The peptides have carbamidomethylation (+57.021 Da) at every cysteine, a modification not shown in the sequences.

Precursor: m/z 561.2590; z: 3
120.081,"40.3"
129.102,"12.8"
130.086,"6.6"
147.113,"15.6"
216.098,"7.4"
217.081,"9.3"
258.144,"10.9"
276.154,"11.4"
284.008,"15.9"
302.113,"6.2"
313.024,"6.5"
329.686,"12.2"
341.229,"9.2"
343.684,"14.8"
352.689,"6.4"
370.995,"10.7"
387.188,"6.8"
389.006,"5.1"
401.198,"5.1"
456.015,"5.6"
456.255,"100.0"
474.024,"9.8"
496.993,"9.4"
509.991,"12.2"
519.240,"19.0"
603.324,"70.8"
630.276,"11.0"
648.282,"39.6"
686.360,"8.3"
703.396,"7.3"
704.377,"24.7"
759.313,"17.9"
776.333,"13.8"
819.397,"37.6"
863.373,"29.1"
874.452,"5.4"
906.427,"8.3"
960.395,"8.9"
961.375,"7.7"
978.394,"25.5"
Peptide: RALDFTDSQENEEK (prob. 0.99)
Mods: none; Bond coverage: 10 of 13; Protein's organism: Homo sapiens; Measured neutral mass: 1680.755 Da
Identified fragments:
b4	456.26
b5	603.32
immonium F	120.08
y5	648.28
b7	819.40
y7	863.37
y8	978.39
b6	704.38
y4	519.24
y6-17	759.31
y1	147.11
b6-18^2+	343.68
y1-18	129.10
y2	276.15
y5-18	630.28
y2-18	258.14
internal TD	217.08
b3	341.23
y8-18	960.40
b8	906.43
b6-18	686.36
y8-17	961.38
internal SQ	216.10
y3-18	387.19
y1-17	130.09
b6^2+	352.69
b7-18^2+	401.20

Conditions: organism=Homo sapiens. Protein digestion was performed with trypsin. The technique used to fragment the peptides was HCD.